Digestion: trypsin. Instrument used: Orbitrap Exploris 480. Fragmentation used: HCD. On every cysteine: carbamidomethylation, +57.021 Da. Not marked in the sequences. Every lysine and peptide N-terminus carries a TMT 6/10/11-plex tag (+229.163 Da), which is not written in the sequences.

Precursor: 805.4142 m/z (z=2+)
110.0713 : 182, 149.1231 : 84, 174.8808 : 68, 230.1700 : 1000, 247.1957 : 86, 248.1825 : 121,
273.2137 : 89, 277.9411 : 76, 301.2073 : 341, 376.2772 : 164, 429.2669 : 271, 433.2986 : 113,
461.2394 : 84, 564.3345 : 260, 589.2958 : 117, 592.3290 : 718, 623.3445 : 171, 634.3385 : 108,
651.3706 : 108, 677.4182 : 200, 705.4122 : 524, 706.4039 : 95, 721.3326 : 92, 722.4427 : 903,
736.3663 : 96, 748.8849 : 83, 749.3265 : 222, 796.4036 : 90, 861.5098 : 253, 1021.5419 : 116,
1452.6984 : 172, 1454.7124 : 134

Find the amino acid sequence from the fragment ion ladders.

The precursor m/z of 805.4142 at charge 2+ translates to a neutral mass of 1608.814 Da.

Here is the y series, read from the C-terminus and starting from water plus a proton (19.018):
y1 376.2772: +357.2594 = K(+229.16)
y2 433.2986: +57.0214 = G
y? 651.3706: +218.0720 = maybe A + M(+15.99), or M + S; order not shown
y? 861.5098: +210.1392 = maybe L/I + P; order not shown
y? 1021.5419: +160.0321 = C(+57.02)
Last y -> MH+ (whole peptide): 588.28 = a gap, not read here

The b ions, taken from the N-terminus, build up from a proton (1.007):
b1 301.2073: +300.2000 = A with the terminal +229.16
b2 461.2394: +160.0321 = C(+57.02)
b? 589.2958: +128.0564 = maybe Q, or A + G; order not shown
b? 749.3265: +160.0307 = C(+57.02)

Result: AC[128.0564 Da]C[210.1392 Da][218.0720 Da]GK, incomplete where a mass is shown.

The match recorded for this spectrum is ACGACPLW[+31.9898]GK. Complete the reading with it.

GA accounts for the 128.0564 gap (calc. 128.059).
PL accounts for the 210.1392 gap (calc. 210.137).
W[+31.9898] accounts for the 218.0720 gap (calc. 218.069).
Total: 1608.816 Da calculated, 1608.814 Da from the precursor.

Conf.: high
Fragment ions:
mz,ion
230.1700,intact tag
273.2137,a1+
301.2073,b1+
376.2772,y1+
433.2986,y2+
461.2394,b2+
589.2958,b4+
634.3385,y3-NH3+
651.3706,y3+
721.3326,a5+
749.3265,b5+
796.4036,p-H2O++
861.5098,y5+
1021.5419,y6+